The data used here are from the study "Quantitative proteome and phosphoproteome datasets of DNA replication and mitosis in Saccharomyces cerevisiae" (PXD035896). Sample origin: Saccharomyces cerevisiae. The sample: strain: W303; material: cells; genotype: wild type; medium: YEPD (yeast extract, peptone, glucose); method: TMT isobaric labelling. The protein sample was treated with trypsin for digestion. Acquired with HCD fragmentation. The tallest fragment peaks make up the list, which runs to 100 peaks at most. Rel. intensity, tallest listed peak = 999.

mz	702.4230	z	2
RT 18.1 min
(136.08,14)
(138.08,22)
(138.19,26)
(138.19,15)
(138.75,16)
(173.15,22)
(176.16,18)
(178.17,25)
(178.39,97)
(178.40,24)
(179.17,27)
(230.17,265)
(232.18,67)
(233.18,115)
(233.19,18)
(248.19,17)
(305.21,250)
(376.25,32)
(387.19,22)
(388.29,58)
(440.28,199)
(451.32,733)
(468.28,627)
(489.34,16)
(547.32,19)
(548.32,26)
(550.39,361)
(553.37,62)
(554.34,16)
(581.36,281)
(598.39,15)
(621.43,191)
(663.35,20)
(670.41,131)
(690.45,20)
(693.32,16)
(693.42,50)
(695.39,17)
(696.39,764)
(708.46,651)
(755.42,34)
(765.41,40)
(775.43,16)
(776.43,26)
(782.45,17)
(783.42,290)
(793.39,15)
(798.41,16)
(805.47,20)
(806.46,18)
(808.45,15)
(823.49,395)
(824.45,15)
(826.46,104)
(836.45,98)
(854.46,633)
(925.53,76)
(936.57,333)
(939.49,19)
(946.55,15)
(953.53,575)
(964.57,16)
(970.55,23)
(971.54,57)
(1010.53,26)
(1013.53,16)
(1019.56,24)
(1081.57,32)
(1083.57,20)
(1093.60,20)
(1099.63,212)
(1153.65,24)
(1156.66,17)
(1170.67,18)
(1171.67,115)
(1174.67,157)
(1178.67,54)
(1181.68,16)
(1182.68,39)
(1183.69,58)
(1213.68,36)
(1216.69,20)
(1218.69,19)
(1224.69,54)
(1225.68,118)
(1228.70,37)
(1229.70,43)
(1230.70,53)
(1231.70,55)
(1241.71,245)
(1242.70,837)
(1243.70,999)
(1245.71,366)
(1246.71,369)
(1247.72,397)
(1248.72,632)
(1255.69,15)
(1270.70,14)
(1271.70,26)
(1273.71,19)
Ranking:
#1 [+304.2071]-YIDSAVK[+304.2071] - 0.99
Chemical formula: C52[13C]14H108N10[15N]4O18
Theoretical neutral mass: 1402.8317 Da
Intensity explained: 51%
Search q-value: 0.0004
Protein match: Serine hydroxymethyltransferase, mitochondrial (SHM1, P37292)
Residues: 431-437
Order not fixed by the main ion series: none
Fragment annotation: 136.08 [imm(Y)] | 305.21 [cleaved tag] | 387.19 [internal IDSA] | 440.28 [a(1)+] | 451.32 [y(1)+] | 468.28 [b(1)+] | 550.39 [y(2)+] | 553.37 [a(2)+] | 581.36 [b(2)+] | 621.43 [y(3)+] | 690.45 [y(4)-H2O+] | 693.42 [p-H2O++] | 696.39 [b(3)+] | 708.46 [y(4)+] | 755.42 [a(4)+] | 765.41 [b(4)-H2O+] | 783.42 [b(4)+] | 805.47 [y(5)-H2O+] | 806.46 [y(5)-NH3+] | 823.49 [y(5)+] | 826.46 [a(5)+] | 836.45 [b(5)-H2O+] | 854.46 [b(5)+] | 925.53 [a(6)+] | 936.57 [y(6)+] | 953.53 [b(6)+]